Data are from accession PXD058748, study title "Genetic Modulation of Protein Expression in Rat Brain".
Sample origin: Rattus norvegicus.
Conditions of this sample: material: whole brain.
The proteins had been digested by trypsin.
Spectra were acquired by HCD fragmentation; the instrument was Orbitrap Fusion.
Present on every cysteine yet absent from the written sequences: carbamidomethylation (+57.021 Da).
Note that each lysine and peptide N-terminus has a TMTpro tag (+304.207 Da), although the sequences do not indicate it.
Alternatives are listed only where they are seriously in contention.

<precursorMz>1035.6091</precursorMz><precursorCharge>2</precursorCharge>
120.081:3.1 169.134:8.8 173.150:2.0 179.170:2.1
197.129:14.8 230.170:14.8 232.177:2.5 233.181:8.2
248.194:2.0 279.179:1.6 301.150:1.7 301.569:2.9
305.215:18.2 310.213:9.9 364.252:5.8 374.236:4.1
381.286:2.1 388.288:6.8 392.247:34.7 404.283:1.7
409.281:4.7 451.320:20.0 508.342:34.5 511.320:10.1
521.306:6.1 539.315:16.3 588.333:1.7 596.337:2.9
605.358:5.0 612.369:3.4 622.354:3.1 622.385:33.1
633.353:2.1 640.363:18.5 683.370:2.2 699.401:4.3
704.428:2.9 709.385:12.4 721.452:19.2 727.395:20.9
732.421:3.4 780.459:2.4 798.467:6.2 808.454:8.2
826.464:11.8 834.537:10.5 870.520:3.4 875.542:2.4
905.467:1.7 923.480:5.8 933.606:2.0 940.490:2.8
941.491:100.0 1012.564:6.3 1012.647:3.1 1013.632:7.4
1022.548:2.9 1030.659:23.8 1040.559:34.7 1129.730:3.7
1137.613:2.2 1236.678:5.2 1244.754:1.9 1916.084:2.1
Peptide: SFTSVDVPVIVNGK (confidence 99%)
Mods: only the fixed ones
Elemental formula: C82[13C]14H158N18[15N]4O27
Monoisotopic mass: 2069.2018 Da
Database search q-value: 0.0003
Source protein: Gamma-adducin (Add3, Q62847)
Protein positions: 618-631
Organism: Rattus norvegicus
Ion assignments: 451.320 y1 | 508.342 y2 | 622.385 y3 | 721.452 y4 | 834.537 y5 | 933.606 y6 | 1030.659 y7 | 1129.730 y8 | 1244.754 y9 | 392.247 b1 | 539.315 b2 | 640.363 b3 | 727.395 b4 | 826.464 b5 | 941.491 b6 | 1040.559 b7 | 1137.613 b8 | 1236.678 b9 | 605.358 y3-NH3 | 704.428 y4-NH3 | 1013.632 y7-NH3 | 521.306 b2-H2O | 622.354 b3-H2O | 709.385 b4-H2O | 808.454 b5-H2O | 923.480 b6-H2O | 1022.548 b7-H2O | 364.252 a1 | 511.320 a2 | 612.369 a3 | 699.401 a4 | 798.467 a5 | 1012.564 a7 | 169.134 internal VP-CO | 197.129 internal VP | 310.213 internal PVI | 409.281 internal VPVI | 120.081 immonium F | 305.215 tag ion